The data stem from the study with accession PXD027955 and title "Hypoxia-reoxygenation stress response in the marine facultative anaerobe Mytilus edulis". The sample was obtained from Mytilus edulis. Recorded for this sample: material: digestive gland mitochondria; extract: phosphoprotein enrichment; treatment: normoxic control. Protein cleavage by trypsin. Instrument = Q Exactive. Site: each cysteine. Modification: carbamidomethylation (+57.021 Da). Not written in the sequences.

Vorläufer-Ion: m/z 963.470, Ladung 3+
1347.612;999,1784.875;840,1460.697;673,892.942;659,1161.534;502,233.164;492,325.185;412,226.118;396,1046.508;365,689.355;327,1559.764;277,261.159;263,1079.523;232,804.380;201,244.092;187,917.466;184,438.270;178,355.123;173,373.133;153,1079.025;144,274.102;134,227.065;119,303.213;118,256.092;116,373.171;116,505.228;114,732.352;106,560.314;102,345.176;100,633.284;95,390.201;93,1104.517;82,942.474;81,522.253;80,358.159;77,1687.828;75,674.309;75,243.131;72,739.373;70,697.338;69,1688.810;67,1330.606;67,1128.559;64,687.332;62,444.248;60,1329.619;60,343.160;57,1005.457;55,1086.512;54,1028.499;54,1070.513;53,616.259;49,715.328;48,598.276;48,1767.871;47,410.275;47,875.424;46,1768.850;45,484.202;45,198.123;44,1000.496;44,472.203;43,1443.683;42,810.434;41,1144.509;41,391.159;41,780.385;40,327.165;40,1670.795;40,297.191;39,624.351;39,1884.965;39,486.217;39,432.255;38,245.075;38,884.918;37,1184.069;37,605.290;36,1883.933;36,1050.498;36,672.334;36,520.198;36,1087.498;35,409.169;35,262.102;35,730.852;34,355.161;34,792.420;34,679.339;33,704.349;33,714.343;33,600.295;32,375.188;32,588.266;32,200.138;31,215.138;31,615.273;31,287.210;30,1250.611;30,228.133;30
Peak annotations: 198.12 -> PQ-CO internal | 200.14 -> QV-CO internal | 215.14 -> LE-CO internal | 226.12 -> PQ internal | 227.07 -> ED-H2O internal | 228.13 -> QV internal | 233.16 -> a2 | 243.13 -> LE internal | 244.09 -> DQ internal | 245.08 -> ED internal | 256.09 -> GTD-H2O internal | 261.16 -> b2 | 274.10 -> GTD internal | 303.21 -> y2 | 325.19 -> VPQ internal | 343.16 -> DQV internal | 355.12 -> EDQ-H2O internal | 358.16 -> LED internal | 373.13 -> EDQ internal | 373.17 -> VGTD internal | 390.20 -> b3 | 432.26 -> y3 | 438.27 -> PQVI internal | 472.20 -> EDQV internal | 486.22 -> LEDQ internal | 505.23 -> b4 | 560.31 -> y4 | 605.29 -> a5 | 615.27 -> b5-H2O | 616.26 -> b5-NH3 | 624.35 -> PQVIW internal | 633.28 -> b5 | 672.33 -> y5-NH3 | 674.31 -> y10^2 | 689.36 -> y5 | 714.34 -> b6-H2O | 715.33 -> b6-NH3 | 730.85 -> y11^2 | 732.35 -> b6 | 739.37 -> PQVIWD internal | 780.39 -> y12^2 | 804.38 -> y6 | 892.94 -> y14^2 | 917.47 -> y7 | 942.47 -> y15^2 | 1005.46 -> b9 | 1028.50 -> y8-H2O | 1046.51 -> y8 | 1070.51 -> y18-NH3^2 | 1079.03 -> y18^2 | 1079.52 -> y18^2 iso1 | 1086.51 -> b10-H2O | 1087.50 -> b10-NH3 | 1104.52 -> b10 | 1128.56 -> y19^2 | 1144.51 -> y9-NH3 | 1161.53 -> y9 | 1184.07 -> y20-NH3^2 | 1329.62 -> b12 | 1347.61 -> y10 | 1460.70 -> y11 | 1559.76 -> y12 | 1670.80 -> y13-NH3 | 1687.83 -> y13 | 1784.88 -> y14 | 1883.93 -> y15
Plausible peptides:
1. FLEDQVGTDVPQVIWDELDEQEKR	0.99
PTMs: none
Formula: C127H194N32O45
Intensity explained: 87%
Source protein: phosphoenolpyruvate carboxykinase (GTP) (MEDL_62370, A0A8S3UYT5)
Protein's organism: Mytilus edulis
Order not fixed by the main ion series: F1-L2, G7-D9, K23-R24